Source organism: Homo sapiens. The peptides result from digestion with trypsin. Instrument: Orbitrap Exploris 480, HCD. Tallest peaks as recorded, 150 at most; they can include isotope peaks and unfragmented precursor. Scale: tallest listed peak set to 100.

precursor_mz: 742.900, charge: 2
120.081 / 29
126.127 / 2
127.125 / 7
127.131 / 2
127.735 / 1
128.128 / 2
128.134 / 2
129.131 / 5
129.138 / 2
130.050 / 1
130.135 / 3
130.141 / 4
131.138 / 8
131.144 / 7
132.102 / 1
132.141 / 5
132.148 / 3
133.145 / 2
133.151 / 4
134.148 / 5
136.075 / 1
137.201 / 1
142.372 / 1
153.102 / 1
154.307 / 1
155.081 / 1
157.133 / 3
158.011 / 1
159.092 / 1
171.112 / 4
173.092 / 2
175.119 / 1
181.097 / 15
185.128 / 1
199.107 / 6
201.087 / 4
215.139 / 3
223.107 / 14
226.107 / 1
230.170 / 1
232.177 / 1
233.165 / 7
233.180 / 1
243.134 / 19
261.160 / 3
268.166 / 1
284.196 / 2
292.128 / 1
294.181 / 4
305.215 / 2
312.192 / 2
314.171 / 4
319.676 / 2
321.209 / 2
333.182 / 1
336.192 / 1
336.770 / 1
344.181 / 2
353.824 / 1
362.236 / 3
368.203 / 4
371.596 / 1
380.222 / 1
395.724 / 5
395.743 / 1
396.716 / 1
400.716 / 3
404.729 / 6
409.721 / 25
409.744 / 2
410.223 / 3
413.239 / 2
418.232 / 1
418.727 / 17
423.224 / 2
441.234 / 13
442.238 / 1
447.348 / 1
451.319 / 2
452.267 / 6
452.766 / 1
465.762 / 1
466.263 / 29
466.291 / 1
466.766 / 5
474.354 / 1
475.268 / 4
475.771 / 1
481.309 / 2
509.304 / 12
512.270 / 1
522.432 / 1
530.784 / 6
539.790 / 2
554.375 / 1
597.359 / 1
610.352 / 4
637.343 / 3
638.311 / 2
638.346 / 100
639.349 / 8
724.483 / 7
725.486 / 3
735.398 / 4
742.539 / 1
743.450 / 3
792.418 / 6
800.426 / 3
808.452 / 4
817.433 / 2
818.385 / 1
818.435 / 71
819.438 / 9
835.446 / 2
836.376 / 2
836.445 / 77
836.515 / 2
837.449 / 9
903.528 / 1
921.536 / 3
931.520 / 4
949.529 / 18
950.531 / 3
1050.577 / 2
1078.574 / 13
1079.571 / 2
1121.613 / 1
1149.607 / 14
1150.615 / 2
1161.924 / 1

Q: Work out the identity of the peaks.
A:
223.107 y2
336.192 y3
362.236 b1
509.304 b2
638.346 b3
735.398 b4
836.445 b5
949.529 b6
1078.574 b7
1149.607 b8
818.435 b5-H2O
931.520 b6-H2O
481.309 a2
610.352 a3
808.452 a5
921.536 a6
1050.577 a7
1121.613 a8
157.133 int(AL-CO)
171.112 int(PT-CO)
173.092 int(EA-CO)
181.097 int(PT-H2O)
185.128 int(AL)
199.107 int(PT)
201.087 int(EA)
215.139 int(TL)
233.165 int(LF-CO)
243.134 int(LE)
261.160 int(LF)
294.181 int(PTL-H2O)
312.192 int(PTL)
314.171 int(LEA)
344.181 int(TLE)
441.234 int(EPTL)
512.270 int(PTLEA)
120.081 F immonium
305.215 whole tag
126.127 reporter ion
127.125 reporter ion
127.131 reporter ion
128.128 reporter ion
128.134 reporter ion
129.131 reporter ion
129.138 reporter ion
130.135 reporter ion
130.141 reporter ion
131.138 reporter ion
131.144 reporter ion
132.141 reporter ion
132.148 reporter ion
133.145 reporter ion
133.151 reporter ion
134.148 reporter ion
442.238 int(EPTL) 13C
639.349 b3 13C
819.438 b5-H2O 13C
837.449 b5 13C
950.531 b6 13C
1079.571 b7 13C
1150.615 b8 13C

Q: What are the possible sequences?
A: {"[+304.2071]-GFEPTLEALFG": 0.99}